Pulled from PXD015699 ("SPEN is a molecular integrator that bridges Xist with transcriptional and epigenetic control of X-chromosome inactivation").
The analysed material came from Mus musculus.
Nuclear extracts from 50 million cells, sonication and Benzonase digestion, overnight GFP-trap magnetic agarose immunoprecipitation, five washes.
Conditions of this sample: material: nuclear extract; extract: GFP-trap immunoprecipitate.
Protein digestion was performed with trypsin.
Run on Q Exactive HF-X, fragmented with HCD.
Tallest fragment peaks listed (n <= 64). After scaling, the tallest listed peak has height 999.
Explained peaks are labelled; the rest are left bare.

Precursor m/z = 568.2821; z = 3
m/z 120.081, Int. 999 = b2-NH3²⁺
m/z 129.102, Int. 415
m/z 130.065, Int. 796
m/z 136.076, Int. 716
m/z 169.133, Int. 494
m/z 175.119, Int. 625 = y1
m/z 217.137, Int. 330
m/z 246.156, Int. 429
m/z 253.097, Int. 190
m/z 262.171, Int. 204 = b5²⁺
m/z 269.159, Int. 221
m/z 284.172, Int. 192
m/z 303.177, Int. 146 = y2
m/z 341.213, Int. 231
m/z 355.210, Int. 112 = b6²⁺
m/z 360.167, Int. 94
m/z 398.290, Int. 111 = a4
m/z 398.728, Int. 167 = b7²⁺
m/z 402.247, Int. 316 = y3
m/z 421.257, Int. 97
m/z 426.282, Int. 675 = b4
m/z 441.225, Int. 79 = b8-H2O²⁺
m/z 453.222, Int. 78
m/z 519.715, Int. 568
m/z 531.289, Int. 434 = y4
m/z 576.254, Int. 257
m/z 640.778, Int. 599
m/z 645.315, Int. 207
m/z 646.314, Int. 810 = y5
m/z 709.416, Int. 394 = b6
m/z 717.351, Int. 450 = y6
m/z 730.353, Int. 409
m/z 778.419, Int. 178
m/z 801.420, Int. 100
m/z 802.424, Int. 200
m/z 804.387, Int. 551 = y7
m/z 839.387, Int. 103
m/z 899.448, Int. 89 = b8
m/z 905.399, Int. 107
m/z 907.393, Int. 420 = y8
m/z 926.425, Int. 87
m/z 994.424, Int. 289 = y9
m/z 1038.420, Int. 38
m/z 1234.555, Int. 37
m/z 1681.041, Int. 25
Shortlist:
1) VRGLPWSCSADEVQR	0.99
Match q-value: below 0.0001
Source protein: Heterogeneous nuclear ribonucleoprotein H (Hnrnph1, O35737)
Neutral mass: 1701.824 Da
Order taken from the database: V1-L4